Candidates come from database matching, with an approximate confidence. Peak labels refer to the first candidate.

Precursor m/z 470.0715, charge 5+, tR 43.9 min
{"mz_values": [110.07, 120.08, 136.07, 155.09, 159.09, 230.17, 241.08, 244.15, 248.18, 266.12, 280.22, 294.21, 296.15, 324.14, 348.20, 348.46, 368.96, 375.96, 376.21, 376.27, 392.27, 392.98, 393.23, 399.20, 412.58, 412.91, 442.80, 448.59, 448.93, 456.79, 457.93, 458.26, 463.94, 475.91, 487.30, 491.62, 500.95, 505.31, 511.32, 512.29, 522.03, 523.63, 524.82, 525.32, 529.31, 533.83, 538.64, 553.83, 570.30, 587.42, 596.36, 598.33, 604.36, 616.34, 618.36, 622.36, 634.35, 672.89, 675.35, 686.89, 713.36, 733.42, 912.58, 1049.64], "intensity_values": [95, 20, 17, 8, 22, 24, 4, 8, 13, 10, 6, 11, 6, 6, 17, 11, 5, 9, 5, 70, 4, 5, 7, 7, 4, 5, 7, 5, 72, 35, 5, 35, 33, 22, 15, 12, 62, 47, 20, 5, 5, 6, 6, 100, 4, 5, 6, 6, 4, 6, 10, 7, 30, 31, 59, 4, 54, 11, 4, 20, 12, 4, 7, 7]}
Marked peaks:
* 110.07 = Imm-H
* 159.09 = Imm-W
* 230.17 = intact tag
* 244.15 = y2-H2O++
* 266.12 = internal HQ
* 294.21 = b1++
* 296.15 = internal HW-CO
* 324.14 = internal HW
* 376.27 = y1
* 392.27 = b3++
* 412.58 = b6+++
* 412.91 = b6+++ isotope
* 456.79 = b4++
* 458.26 = b7+++
* 487.30 = y2-H2O
* 500.95 = b8+++
* 505.31 = y2
* 525.32 = b5++
* 538.64 = b9+++
* 587.42 = b1
* 616.34 = y3-H2O
* 618.36 = b6++
* 634.35 = y3
* 686.89 = b7++
* 733.42 = y4
* 912.58 = b4
* 1049.64 = b5
Matches: {"(+229.16)-K(+229.16)PVEHWHQLVEEK(+229.16)": 0.99}
PTMs: a TMT 6/10/11-plex tag on the N-terminus, a TMT 6/10/11-plex tag on K1 and a TMT 6/10/11-plex tag on K13
Elemental formula: C100[13C]12H175N24[15N]3O27
Monoisotopic mass: 2345.3464 Da
Explained intensity: 64%
Protein: Synaptotagmin-3 (Syt3, O35681)
Protein's organism: Mus musculus
Neutral mass: 2345.321 Da
Order not fixed by the main ion series: P2-V3

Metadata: The sample under study is from Mus musculus. The sample: run type: fraction series; material: striatum; mixed conditions: vehicle + L-dopa and sitagliptin + L-dopa; fraction: fraction 07. The peptides come from proteins digested with trypsin. Precursors were fragmented using HCD; instrument: Orbitrap Exploris 240.